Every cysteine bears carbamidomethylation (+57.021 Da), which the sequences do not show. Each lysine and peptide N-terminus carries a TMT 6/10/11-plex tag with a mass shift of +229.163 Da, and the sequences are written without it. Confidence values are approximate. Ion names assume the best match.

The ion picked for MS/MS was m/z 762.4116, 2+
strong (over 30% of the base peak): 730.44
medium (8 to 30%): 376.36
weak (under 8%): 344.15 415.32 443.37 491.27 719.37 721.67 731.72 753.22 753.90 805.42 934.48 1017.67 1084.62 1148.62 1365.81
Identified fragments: 376.36 -> y1, 491.27 -> y2, 805.42 -> y5, 934.48 -> y6, 443.37 -> b2, 719.37 -> b4, 1148.62 -> b8, 415.32 -> a2
Putative IDs:
1. NVM(ox)ESNIDK - 99%
Modified residues: oxidation on M3 | Monoisotopic mass: 1522.8067 Da | Error: +1.3 ppm | Bond coverage: 5 of 8 | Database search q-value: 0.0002 | Protein's organism: Paratrimastix pyriformis | Order not shown by the fragments: N1-V2, S5-I7

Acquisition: organism=Paratrimastix pyriformis. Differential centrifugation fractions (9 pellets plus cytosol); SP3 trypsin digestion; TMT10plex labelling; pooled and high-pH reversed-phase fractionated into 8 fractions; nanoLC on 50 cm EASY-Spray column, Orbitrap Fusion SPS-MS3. The sample: material: cells; tmt channels: differential centrifugation subcellular fractions (LOPIT). Peptides were produced with trypsin as the protease. Acquisition: CID on Orbitrap Fusion. Low-resolution MS/MS; allow 0.5 m/z on fragment masses.